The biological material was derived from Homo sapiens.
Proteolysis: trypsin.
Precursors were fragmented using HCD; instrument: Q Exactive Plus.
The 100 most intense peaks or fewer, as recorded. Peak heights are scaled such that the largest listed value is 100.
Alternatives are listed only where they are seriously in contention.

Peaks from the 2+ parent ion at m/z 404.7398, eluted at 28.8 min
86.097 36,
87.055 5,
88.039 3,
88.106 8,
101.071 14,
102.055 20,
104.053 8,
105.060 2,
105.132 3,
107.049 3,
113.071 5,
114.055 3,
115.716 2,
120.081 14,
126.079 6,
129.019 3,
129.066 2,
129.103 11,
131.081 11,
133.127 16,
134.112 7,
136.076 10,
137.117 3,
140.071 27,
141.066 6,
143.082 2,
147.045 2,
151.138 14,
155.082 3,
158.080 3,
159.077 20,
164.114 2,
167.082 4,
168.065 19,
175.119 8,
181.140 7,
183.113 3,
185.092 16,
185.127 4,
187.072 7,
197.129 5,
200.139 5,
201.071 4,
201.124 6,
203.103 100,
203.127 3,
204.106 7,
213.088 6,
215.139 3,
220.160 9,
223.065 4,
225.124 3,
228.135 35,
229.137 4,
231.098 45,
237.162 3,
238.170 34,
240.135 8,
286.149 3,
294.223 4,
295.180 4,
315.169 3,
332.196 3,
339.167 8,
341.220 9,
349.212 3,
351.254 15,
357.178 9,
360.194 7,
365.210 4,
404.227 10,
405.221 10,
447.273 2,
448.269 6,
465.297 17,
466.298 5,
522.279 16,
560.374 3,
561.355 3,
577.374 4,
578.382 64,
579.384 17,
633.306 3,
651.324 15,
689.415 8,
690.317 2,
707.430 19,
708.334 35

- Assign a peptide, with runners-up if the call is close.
  TELNLSK(+4.03) (99%)

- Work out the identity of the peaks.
  203.10 -> a2; 578.38 -> y5; 231.10 -> b2; 86.10 -> Imm-L/I; 228.14 -> int. LN; 238.17 -> y2; 102.06 -> Imm-E; 707.43 -> y6; 579.38 -> y5 isotope; 465.30 -> y4; 133.13 -> y1-H2O; 351.25 -> y3; 151.14 -> y1; 357.18 -> int. ELN; 220.16 -> y2-H2O; 341.22 -> int. LNL; 689.42 -> y6-H2O; 339.17 -> int. ELN-H2O; 204.11 -> a2 isotope; 134.11 -> y1-NH3; 201.12 -> int. LS; 213.09 -> b2-H2O; 448.27 -> y4-NH3; 200.14 -> int. LN-CO; 466.30 -> y4 isotope; 87.06 -> Imm-N; 229.14 -> int. LN isotope; 561.36 -> y5-NH3; 315.17 -> int. NLS; 183.11 -> int. LS-H2O; 560.37 -> y5-H2O

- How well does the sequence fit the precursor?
  Using the theoretical m/z of 404.7393, one obtains an error of +1.3 ppm.

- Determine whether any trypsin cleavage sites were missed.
  None present.